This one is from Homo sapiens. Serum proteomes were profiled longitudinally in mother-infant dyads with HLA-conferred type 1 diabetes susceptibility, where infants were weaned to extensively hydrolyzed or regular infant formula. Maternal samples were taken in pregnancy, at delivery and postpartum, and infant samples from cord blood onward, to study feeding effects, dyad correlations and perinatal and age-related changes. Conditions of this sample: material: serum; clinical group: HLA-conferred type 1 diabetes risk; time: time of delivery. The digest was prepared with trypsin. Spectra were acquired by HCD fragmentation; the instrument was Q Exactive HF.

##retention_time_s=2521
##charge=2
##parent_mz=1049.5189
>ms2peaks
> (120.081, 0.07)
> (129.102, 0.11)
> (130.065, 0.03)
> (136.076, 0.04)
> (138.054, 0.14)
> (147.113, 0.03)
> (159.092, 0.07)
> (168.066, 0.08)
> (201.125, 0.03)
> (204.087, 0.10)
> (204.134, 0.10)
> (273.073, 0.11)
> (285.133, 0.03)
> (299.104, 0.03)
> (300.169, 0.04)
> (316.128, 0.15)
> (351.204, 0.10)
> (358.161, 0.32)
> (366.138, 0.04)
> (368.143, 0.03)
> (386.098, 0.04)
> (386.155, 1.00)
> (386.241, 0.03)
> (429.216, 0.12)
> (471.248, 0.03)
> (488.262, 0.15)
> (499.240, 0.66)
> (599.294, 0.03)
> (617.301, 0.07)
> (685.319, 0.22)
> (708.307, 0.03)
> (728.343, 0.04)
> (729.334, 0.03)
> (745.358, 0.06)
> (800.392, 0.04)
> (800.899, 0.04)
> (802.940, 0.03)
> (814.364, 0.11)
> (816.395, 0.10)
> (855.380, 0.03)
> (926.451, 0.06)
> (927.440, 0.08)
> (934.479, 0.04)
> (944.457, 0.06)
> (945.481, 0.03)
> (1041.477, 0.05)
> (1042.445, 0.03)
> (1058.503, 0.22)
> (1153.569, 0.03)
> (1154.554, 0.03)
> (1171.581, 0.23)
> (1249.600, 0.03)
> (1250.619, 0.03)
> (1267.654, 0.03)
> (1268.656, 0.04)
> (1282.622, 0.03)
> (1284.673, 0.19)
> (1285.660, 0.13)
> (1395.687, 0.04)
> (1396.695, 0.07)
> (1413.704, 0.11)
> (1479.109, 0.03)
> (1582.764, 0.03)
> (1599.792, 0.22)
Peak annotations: 120.081 [Imm-F], 129.102 [y1-H2O+], 147.113 [y1+], 159.092 [Imm-W], 204.134 [y2+], 273.073 [b2+], 285.133 [int(HF)], 300.169 [int(IW)], 316.128 [int(WE)], 351.204 [y3+], 358.161 [a3+], 368.143 [b3-H2O+], 386.155 [b3+], 429.216 [int(IWE)], 488.262 [y4+], 499.240 [b4+], 599.294 [y5-H2O+], 617.301 [y5+], 685.319 [b5+], 728.343 [y6-NH3+], 745.358 [y6+], 800.392 [y13++], 800.899 [y13++ iso1], 814.364 [b6+], 816.395 [y7+], 926.451 [y8-H2O+], 927.440 [b7+], 944.457 [y8+], 1041.477 [y9-NH3+], 1058.503 [y9+], 1153.569 [y10-H2O+], 1154.554 [b9+], 1171.581 [y10+], 1267.654 [y11-NH3+], 1268.656 [y11-NH3+ iso1], 1282.622 [b10+], 1284.673 [y11+], 1395.687 [y12-H2O+], 1396.695 [y12-NH3+], 1413.704 [y12+], 1582.764 [y13-NH3+], 1599.792 [y13+]
ID: [+27.9949]-EDLIWELLNQAQEHFGK [good]
PTMs: formylation on the N-terminus; Elemental formula: C95H140N24O30; Monoisotopic mass: 2097.0167 Da; Explained intensity: 84%; Bond coverage: 15 of 16; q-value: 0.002; From protein: Serotransferrin (TF, P02787); Location: 279-295; Neutral mass: 2097.023 Da; Order taken from the database: E1-D2